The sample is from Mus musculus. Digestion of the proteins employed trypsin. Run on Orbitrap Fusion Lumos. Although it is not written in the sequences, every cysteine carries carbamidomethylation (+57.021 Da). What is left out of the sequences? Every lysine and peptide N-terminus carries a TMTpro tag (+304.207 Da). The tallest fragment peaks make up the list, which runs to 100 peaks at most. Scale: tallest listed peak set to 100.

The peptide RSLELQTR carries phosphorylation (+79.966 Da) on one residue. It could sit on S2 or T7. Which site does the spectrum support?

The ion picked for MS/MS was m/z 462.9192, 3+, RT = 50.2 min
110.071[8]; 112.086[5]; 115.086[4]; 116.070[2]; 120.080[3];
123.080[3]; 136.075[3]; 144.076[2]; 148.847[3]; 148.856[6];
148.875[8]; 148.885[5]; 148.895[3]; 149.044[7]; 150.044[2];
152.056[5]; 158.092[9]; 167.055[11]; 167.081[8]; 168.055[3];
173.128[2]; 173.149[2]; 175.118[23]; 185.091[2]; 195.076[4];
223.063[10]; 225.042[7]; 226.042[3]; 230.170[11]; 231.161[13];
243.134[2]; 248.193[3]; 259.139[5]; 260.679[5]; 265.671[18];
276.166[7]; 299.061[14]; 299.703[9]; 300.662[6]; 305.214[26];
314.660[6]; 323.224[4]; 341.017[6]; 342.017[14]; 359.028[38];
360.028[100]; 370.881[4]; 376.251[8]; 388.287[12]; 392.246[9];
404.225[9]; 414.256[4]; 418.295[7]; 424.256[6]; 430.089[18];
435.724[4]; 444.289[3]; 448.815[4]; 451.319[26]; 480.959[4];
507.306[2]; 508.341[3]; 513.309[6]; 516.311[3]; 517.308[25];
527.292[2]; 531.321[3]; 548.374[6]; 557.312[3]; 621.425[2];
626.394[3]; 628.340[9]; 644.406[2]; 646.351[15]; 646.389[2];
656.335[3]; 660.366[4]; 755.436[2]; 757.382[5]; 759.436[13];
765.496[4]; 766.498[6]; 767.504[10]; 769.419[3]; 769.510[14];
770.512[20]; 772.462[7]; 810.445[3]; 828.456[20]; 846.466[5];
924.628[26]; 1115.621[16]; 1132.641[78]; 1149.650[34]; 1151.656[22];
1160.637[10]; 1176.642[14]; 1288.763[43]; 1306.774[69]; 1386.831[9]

The site that agrees with y4 at 517.308, y5 at 646.351 and y6 at 759.436 is S2 and not T7. The modification resides on S2; written in full, RS(ph)LELQTR.

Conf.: confident
Ions assigned: 112.086 (immonium R-NH3), 158.092 (y1-NH3), 175.118 (y1), 231.161 (b1 2+), 259.139 (y2-NH3), 265.671 (b2-H3PO4 2+), 276.166 (y2), 305.214 (cleaved tag), 314.660 (b2 2+), 404.225 (y3), 435.724 (b4 2+), 507.306 (b6-H3PO4 2+), 517.308 (y4), 628.340 (y5-H2O), 646.351 (y5), 759.436 (y6), 772.462 (b4-H3PO4), 828.456 (y7-H3PO4)